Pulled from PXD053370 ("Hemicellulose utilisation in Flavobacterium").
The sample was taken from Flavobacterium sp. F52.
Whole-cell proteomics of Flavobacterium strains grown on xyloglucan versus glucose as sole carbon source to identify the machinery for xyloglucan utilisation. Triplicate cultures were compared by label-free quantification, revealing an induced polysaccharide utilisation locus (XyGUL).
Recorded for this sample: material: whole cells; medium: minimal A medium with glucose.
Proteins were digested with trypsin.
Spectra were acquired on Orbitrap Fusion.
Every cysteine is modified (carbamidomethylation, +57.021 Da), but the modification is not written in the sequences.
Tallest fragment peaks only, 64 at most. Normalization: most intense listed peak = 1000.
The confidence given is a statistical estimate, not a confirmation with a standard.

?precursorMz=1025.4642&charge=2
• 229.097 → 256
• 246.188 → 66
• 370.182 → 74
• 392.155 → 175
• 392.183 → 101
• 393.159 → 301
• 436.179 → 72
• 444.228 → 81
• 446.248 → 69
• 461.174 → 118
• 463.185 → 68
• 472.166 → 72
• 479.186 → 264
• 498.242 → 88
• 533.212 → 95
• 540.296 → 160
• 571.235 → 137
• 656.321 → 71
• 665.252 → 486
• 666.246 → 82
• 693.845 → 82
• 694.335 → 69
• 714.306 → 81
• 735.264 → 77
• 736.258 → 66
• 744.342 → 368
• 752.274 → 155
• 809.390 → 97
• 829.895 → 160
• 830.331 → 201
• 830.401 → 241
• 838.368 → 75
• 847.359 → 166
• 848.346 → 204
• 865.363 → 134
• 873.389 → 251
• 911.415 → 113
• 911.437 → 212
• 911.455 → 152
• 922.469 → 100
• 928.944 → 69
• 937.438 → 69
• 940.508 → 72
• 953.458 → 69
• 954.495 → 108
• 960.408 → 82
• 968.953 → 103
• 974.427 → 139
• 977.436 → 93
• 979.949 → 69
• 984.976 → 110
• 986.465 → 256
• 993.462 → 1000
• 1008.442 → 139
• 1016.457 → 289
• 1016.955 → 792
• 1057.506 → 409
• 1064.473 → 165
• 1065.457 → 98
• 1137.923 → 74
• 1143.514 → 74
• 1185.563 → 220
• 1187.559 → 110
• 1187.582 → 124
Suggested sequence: NNYSADSIQALEGM(ox)EHVR - 99%
Formula: C84H132N26O32S
Calculated mass: 2048.9222 Da
Precursor error: -4.1 ppm
Explained intensity: 64%
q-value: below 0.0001
Measured neutral mass: 2048.914 Da
Order not shown by the fragments: A5-D6, G13-M14, E15-R18
Marked peaks:
229.097: b2
392.155: b3
436.179: internal NYSA
461.174: b4-H2O
479.186: b4
540.296: y4
665.252: b6
735.264: b7-NH3
744.342: y6
752.274: b7
809.390: y7-CH4SO
829.895: y15(2+)
830.401: y15(2+) isotope
847.359: b8-H2O
848.346: b8-NH3
865.363: b8
873.389: y7
911.415: y16(2+)
922.469: y8-CH4SO
986.465: y8
993.462: precursor-CH4SO(2+)
1016.457: precursor-H2O(2+)
1016.955: precursor-NH3(2+)
1057.506: y9
1064.473: b10
1185.563: y10